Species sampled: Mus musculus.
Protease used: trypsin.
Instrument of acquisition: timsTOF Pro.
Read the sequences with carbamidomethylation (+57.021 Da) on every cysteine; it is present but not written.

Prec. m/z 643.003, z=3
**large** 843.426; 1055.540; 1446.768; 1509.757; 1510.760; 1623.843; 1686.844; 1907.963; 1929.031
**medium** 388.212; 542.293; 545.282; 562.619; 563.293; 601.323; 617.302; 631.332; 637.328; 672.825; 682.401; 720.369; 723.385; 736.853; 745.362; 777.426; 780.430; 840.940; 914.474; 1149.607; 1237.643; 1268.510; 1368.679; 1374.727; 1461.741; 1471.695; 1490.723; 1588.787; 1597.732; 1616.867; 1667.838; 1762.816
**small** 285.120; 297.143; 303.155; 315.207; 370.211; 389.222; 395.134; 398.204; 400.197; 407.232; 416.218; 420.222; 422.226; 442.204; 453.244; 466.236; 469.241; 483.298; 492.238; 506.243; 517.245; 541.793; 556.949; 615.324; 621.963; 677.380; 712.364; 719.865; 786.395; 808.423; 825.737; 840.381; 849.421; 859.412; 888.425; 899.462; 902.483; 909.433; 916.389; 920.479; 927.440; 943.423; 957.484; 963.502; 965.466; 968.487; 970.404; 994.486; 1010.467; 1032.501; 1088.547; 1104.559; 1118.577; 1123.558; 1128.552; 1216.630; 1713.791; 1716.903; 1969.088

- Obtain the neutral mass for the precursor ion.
  (m/z − 1.00728) × 3 = 1925.987 Da.

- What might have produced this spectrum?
  1) QLPVQQDGFHTLPYQR	99%

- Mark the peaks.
  y6++ = 389.222, int. PVQQ = 453.244, y3 = 466.236, y4-H2O = 545.282, y14+++ = 562.619, y4 = 563.293, y10++ = 617.302, precursor-NH3+++ = 637.328, y11-NH3++ = 672.825, y12-NH3++ = 736.853, y12++ = 745.362, y6 = 777.426, y13-NH3++ = 786.395, y14++ = 843.426, b8-NH3 = 849.421, y7 = 914.474, y9 = 1118.577, b13 = 1461.741, y12-H2O = 1471.695, y13 = 1588.787, y14-H2O = 1667.838